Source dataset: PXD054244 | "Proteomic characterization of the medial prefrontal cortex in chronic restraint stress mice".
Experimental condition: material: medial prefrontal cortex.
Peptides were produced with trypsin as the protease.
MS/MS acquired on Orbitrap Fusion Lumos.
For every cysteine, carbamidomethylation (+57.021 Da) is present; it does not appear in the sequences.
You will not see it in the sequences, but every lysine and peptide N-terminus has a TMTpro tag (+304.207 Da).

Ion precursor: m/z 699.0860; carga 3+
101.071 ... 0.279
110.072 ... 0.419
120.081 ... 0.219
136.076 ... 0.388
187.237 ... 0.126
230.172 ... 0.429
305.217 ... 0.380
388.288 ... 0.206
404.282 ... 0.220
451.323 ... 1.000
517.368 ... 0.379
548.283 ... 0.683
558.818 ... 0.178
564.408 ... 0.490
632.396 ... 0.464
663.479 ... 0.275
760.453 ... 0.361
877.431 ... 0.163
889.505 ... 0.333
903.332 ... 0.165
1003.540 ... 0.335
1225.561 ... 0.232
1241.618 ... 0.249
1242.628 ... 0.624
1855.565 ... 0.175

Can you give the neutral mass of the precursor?
Subtract 1.00728 from the m/z and multiply the result by 3: 2094.236 Da.

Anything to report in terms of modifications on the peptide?
Nope.

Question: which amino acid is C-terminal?
Lysine, written K.

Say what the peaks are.
y(1) +K (451.323), y(2) +L (564.408), y(3) +V (663.479), b(1) +V (404.282), b(2) +L (517.368), b(3) +D (632.396), b(4) +Q (760.453), b(5) +E (889.505), b(6) +N (1003.540), Q immonium (101.071), whole tag (305.217)

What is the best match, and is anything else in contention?
VLDQENLSSAAVLK (confident)

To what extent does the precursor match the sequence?
The m/z calculates to 699.0800, so the error is +8.6 ppm.

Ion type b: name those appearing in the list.
b1, b2, b3, b4, b5 and b6.

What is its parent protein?
Actin filament-associated protein 1-like 2 (Afap1l2, Q5DTU0), residues 20 to 33.